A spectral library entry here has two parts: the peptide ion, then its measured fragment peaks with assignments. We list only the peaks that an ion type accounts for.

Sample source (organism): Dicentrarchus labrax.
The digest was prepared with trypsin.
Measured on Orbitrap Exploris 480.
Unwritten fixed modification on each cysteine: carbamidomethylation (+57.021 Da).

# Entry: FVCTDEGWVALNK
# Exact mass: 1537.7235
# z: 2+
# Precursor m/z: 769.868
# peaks
120.081 = 85.5 = imm(F),
129.102 = 26.7 = y(1)-H2O,
130.086 = 5.7 = y(1)-NH3,
133.043 = 46.0 = imm(C(cam)),
147.113 = 12.5 = y(1),
159.092 = 13.5 = imm(W),
171.113 = 5.5 = int VA,
219.149 = 100.0 = a(2),
234.091 = 10.3 = int CT-CO,
244.132 = 5.4 = y(2)-NH3,
247.144 = 25.8 = b(2),
260.106 = 4.2 = int VC,
261.156 = 27.2 = y(2),
262.086 = 11.8 = int CT,
359.101 = 4.6 = int CTD-H2O,
374.240 = 15.8 = y(3),
377.112 = 10.0 = int CTD,
407.175 = 9.6 = b(3),
445.277 = 37.5 = y(4),
506.155 = 4.4 = int CTDE,
544.346 = 17.6 = y(5),
730.428 = 7.1 = y(6),
787.447 = 21.5 = y(7),
916.492 = 14.5 = y(8),
1031.516 = 26.0 = y(9),
1132.563 = 29.7 = y(10),
1275.578 = 5.5 = y(11)-NH3,
1292.595 = 39.9 = y(11)
END
P(correct): 0.99